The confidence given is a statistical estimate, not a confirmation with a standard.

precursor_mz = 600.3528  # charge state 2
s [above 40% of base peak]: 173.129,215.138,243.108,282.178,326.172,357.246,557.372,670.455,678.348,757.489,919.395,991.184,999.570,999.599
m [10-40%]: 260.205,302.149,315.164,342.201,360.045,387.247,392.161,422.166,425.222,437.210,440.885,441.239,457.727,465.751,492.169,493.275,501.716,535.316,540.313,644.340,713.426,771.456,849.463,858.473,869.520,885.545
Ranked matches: {"TVNQSLLSPLK": "confident"}
Modified residues: none; Formula: C53H94N14O17; Calculated mass: 1198.6921 Da; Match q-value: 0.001; Source protein: Keratin, type II cytoskeletal 8 (Krt8, P11679); Species: Mus musculus; Measured neutral mass: 1198.691 Da; Order not fixed by the main ion series: T1-V2, L7-S8, P9-K11
Explained peaks: [(357.246, "y(3)"), (557.372, "y(5)"), (670.455, "y(6)"), (757.489, "y(7)"), (885.545, "y(8)"), (999.570, "y(9)"), (315.164, "b(3)"), (425.222, "b(4)-18"), (173.129, "a(2)")]

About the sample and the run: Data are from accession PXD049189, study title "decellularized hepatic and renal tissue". The sample was sourced from Mus musculus. The proteins were cleaved with trypsin. Mass spectrometer: impact II.